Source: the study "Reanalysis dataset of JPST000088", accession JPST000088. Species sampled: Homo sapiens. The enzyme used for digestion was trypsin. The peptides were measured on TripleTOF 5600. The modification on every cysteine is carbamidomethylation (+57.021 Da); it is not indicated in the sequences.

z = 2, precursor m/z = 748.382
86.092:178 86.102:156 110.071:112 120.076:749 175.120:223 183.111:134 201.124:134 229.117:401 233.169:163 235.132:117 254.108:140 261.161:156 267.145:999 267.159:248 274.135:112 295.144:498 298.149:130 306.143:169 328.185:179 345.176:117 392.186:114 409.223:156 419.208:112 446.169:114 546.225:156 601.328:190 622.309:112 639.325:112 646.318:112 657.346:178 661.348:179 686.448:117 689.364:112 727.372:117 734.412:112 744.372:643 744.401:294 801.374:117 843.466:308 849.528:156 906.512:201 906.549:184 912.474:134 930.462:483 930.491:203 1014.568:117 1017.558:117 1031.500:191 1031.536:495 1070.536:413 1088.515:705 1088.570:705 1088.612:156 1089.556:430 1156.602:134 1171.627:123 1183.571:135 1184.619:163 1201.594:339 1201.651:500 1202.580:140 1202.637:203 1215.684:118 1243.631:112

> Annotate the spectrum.
175.120 y1 | 409.223 y3 | 657.346 y5 | 744.372 y6 | 930.462 y8 | 1031.500 y9 | 1201.651 y11 | 601.328 y11^2+ | 295.144 b2 | 392.186 y3-NH3 | 639.325 y5-H2O | 912.474 y8-H2O | 1070.536 y10-H2O | 1184.619 y11-NH3 | 267.145 a2 | 345.176 int. GTSV

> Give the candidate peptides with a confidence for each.
FFIGTSVSTFSFR
Assignment confidence: 99%

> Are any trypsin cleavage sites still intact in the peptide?
None were missed.

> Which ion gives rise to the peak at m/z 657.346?
What appears at m/z 657.346 is y5, namely the last 5 residues (TFSFR), charge 1+.

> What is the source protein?
GDP-fucose protein O-fucosyltransferase 2 (POFUT2, Q9Y2G5), residues 380 to 392.